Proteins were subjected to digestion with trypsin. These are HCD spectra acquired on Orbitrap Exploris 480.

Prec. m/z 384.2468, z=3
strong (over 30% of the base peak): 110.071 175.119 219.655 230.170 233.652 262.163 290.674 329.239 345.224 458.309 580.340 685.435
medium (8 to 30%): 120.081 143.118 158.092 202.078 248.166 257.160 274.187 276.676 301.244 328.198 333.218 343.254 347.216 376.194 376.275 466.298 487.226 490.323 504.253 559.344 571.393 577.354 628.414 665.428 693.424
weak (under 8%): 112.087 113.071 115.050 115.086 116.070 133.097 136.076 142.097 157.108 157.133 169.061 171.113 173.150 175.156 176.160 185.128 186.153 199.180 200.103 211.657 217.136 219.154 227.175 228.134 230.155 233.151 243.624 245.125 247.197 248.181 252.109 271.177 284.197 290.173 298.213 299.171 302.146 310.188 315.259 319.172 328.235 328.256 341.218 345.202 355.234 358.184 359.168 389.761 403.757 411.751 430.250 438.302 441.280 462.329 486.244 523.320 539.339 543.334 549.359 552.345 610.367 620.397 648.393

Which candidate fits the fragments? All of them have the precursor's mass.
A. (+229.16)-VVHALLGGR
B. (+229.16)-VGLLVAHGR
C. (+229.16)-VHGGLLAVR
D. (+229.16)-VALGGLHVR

C = (+229.16)-VHGGLLAVR. b and y ions matched: 3 for A, 3 for B, 18 for C and 4 for D.

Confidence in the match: confident, 99%
Identified fragments: immonium H = 110.071, immonium R-NH3 = 112.087, internal-GG = 115.050, internal-GL-CO = 143.118, y1-H2O+ = 157.108, internal-LA-CO = 157.133, y1-NH3+ = 158.092, internal-GL = 171.113, y1+ = 175.119, internal-LA = 185.128, internal-LL-CO = 199.180, internal-LL = 227.175, internal-GGL = 228.134, whole tag = 230.170, b2++ = 233.652, internal-HGG = 252.109, y2-NH3+ = 257.160, b3++ = 262.163, y2+ = 274.187, internal-GLL = 284.197, b4++ = 290.674, internal-LLA = 298.213, a1+ = 301.244, y3-NH3+ = 328.198, b1+ = 329.239, internal-GGLL = 341.218, y3+ = 345.224, b5++ = 347.216, internal-GLLA = 355.234, b6++ = 403.757, y8++ = 411.751, a2+ = 438.302, y4-NH3+ = 441.280, y4+ = 458.309, b2+ = 466.298, b3+ = 523.320, a4+ = 552.345, y5+ = 571.393, b4+ = 580.340, y6+ = 628.414, a5+ = 665.428, y7+ = 685.435, b5+ = 693.424